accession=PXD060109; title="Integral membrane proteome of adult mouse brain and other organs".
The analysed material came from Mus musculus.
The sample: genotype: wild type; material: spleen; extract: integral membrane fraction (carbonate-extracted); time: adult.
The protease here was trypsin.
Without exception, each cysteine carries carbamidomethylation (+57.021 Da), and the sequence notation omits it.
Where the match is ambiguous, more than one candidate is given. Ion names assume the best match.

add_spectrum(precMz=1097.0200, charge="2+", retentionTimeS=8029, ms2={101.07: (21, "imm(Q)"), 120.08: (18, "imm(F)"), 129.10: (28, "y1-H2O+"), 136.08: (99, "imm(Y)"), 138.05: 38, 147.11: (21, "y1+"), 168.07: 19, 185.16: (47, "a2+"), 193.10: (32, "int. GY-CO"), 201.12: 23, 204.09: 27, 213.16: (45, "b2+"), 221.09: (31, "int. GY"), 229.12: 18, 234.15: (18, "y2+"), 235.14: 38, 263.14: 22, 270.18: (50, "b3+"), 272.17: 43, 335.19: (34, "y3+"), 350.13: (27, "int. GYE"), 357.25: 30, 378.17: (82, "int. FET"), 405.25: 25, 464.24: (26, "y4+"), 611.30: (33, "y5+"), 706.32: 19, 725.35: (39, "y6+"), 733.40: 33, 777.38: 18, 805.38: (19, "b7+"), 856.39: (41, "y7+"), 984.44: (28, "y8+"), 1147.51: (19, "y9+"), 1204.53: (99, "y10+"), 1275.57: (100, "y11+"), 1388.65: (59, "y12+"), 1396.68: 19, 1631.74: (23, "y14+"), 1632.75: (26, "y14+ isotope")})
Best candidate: VLGYEGWLAGYQMNFETSK
Confidence in the match: 0.99
Molecular formula: C101H145N23O30S
Calculated mass: 2192.0248 Da
Share of listed intensity explained: 74%
Bond coverage: 15 of 18
Order not fixed by the main ion series: V1-L2, Y4-E5, G6-W7